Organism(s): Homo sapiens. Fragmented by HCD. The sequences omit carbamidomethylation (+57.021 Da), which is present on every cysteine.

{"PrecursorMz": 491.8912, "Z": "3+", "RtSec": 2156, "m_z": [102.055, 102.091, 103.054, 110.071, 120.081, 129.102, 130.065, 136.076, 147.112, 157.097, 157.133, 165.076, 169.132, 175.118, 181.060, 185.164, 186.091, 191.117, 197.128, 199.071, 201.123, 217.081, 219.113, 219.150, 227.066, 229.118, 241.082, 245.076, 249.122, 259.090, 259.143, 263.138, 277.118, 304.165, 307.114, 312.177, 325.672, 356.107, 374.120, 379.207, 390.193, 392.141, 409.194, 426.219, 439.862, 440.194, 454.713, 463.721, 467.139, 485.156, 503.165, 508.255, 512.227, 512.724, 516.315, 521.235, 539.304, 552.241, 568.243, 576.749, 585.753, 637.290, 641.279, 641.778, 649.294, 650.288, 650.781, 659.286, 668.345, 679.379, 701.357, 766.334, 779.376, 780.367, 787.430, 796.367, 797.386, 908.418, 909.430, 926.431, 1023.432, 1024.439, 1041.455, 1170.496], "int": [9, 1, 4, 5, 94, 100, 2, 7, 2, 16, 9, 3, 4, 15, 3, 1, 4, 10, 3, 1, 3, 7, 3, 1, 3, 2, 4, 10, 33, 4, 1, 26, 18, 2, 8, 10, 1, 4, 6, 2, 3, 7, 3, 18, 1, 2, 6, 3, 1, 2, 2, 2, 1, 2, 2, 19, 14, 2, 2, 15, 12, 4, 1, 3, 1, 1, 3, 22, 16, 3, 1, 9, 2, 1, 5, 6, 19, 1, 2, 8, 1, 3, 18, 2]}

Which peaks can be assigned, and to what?
175.118 (y1 +R); 312.177 (y2 +H); 426.219 (y3 +N); 539.304 (y4 +L); 668.345 (y5 +E); 797.386 (y6 +E); 926.431 (y7 +E); 463.721 (y7^2+); 1041.455 (y8 +D); 521.235 (y8^2+); 1170.496 (y9 +E); 585.753 (y9^2+); 659.286 (y10^2+ +F); 439.862 (y10^3+); 157.097 (b2 +GV); 304.165 (b3 +F); 409.194 (y3-NH3); 325.672 (y5-H2O^2+); 779.376 (y6-H2O); 780.367 (y6-NH3); 390.193 (y6-H2O^2+); 908.418 (y7-H2O); 454.713 (y7-H2O^2+); 1024.439 (y8-NH3); 512.227 (y8-H2O^2+); 576.749 (y9-H2O^2+); 129.102 (a2); 217.081 (internal-ED-CO); 227.066 (internal-ED-H2O); 241.082 (internal-EE-H2O); 245.076 (internal-ED); 249.122 (internal-FE-CO); 259.090 (internal-EE); 277.118 (internal-FE); 356.107 (internal-EDE-H2O); 374.120 (internal-EDE); 392.141 (internal-FED); 102.055 (imm E); 110.071 (imm H); 120.081 (imm F)

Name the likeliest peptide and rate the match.
GVFEDEEELNHR, high, 99%